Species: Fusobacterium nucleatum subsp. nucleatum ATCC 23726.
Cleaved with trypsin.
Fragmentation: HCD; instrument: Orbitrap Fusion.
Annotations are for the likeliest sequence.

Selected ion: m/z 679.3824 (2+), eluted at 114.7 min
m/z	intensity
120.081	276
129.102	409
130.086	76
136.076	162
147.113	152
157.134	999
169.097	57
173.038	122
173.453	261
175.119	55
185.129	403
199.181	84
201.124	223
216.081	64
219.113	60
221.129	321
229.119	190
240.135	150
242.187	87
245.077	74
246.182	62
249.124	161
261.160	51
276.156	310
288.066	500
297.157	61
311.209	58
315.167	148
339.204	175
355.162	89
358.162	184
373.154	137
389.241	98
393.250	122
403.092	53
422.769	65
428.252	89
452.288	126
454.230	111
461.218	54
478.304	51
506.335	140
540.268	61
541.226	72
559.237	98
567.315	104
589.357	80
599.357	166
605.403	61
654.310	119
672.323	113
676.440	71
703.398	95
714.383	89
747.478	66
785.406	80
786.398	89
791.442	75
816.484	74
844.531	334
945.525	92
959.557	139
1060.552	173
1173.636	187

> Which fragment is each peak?
157.13	a2
185.13	b2
276.16	y2
297.16	internal INS-H2O
315.17	internal INS
358.16	internal LDE
389.24	y3
428.25	internal INSL
589.36	y5
703.40	y6
816.48	y7
945.53	y8
1060.55	y9
1173.64	y10

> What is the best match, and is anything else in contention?
1) AILDEINSLIKE (high, 99%)

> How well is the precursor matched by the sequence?
Calc. m/z 679.3823, error +0.1 ppm.